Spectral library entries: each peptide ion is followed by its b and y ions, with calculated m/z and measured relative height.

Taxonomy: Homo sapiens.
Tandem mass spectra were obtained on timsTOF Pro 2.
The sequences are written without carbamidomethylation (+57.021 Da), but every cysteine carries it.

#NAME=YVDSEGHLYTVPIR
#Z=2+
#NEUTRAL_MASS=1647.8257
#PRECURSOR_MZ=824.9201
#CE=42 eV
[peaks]
263.139: 53.3 "b2"
378.166: 13.8 "b3"
385.256: 76.3 "y3"
465.198: 38.8 "b4"
484.324: 48.0 "y4"
585.372: 41.5 "y5"
594.241: 45.4 "b5"
651.262: 60.5 "b6"
748.435: 26.3 "y6"
788.321: 35.5 "b7"
861.519: 34.2 "y7"
901.405: 35.5 "b8"
998.578: 65.1 "y8"
1055.600: 42.8 "y9"
1064.468: 38.2 "b9"
1165.516: 48.0 "b10"
1184.642: 30.9 "y10"
1264.584: 100.0 "b11"
1271.674: 15.1 "y11"
1386.701: 30.3 "y12"
//

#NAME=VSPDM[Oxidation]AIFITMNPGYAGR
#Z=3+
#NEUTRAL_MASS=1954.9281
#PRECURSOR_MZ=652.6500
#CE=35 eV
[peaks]
262.135: 100.0 "y5++"
466.241: 67.7 "y4"
523.262: 52.1 "y5"
546.223: 38.5 "b5"
620.315: 40.6 "y6"
734.358: 85.4 "y7"
865.398: 62.5 "y8"
877.412: 65.6 "b8"
966.446: 44.8 "y9"
1091.544: 50.0 "b10"
//

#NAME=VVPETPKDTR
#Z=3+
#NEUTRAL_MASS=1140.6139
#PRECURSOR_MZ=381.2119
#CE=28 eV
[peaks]
276.167: 36.0 "y2"
308.674: 51.7 "y5++"
359.198: 33.4 "y6++"
391.194: 21.8 "y3"
472.246: 100.0 "y8++"
519.289: 34.9 "y4"
616.341: 50.5 "y5"
717.389: 26.9 "y6"
846.432: 19.3 "y7"
//